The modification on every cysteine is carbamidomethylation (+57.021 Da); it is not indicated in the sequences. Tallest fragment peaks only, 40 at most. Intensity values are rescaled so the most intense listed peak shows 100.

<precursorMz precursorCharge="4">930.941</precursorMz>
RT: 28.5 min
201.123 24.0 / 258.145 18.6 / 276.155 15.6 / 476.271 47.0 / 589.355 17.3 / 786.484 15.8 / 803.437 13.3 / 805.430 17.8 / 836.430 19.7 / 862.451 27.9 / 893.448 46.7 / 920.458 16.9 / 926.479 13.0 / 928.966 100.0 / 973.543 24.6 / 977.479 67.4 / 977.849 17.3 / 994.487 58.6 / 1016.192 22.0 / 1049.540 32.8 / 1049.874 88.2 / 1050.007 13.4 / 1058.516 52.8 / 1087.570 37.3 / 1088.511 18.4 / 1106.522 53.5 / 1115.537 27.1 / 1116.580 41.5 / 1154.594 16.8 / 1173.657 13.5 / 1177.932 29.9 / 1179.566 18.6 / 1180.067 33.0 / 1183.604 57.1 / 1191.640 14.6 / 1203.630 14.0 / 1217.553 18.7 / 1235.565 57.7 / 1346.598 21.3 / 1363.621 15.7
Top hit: DISIANHVIN[+0.9840]IHTGNANAMQNQQEEN[+0.9840]GSEISIEK (confidence 0.40); or DISIAN[+0.9840]HVINIHTGNANAMQNQQEEN[+0.9840]GSEISIEK (confidence 0.40)
Ion assignments (best match):
201.123 24.0 a2 / 258.145 18.6 y2-H2O / 276.155 15.6 y2 / 476.271 47.0 y4 / 589.355 17.3 y5 / 786.484 15.8 none / 803.437 13.3 none / 805.430 17.8 y7 / 836.430 19.7 b16++ / 862.451 27.9 y8 / 893.448 46.7 b17++ / 920.458 16.9 b18-NH3++ / 926.479 13.0 none / 928.966 100.0 b18++ / 973.543 24.6 none / 977.479 67.4 y9 / 977.849 17.3 none / 994.487 58.6 b19++ / 1016.192 22.0 none / 1049.540 32.8 none / 1049.874 88.2 none / 1050.007 13.4 b20-NH3++ / 1058.516 52.8 b20++ / 1087.570 37.3 none / 1088.511 18.4 y10-H2O / 1106.522 53.5 y10 / 1115.537 27.1 b21++ / 1116.580 41.5 none / 1154.594 16.8 none / 1173.657 13.5 none / 1177.932 29.9 none / 1179.566 18.6 b22++ / 1180.067 33.0 b22++ isotope / 1183.604 57.1 none / 1191.640 14.6 b11 / 1203.630 14.0 none / 1217.553 18.7 y11-H2O / 1235.565 57.7 y11 / 1346.598 21.3 y12-NH3 / 1363.621 15.7 y12

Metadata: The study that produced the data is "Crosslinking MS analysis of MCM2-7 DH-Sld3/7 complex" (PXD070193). Organism(s): Saccharomyces cerevisiae. Crosslinking mass spectrometry was used to check the 3D organisation of the phosphorylated MCM2-7 double hexamer bound to Sld3-Sld7, especially the flexible Sld3/7 regions, in support of cryo-EM models. A single BS3-crosslinked preparation was digested and fractionated by size exclusion chromatography, and each fraction was analysed by LC-MS/MS, with some fractions injected twice. Sample conditions: run type: fraction series; material: purified MCM2-7 double hexamer-Sld3/Sld7 protein complex; treatment: BS3 crosslinking; dose: 5 mM BS3; extract: tryptic peptides, size exclusion enriched crosslinked peptides; fraction: SEC fraction 6. Protease used: trypsin. MS/MS acquired on Orbitrap Fusion Lumos.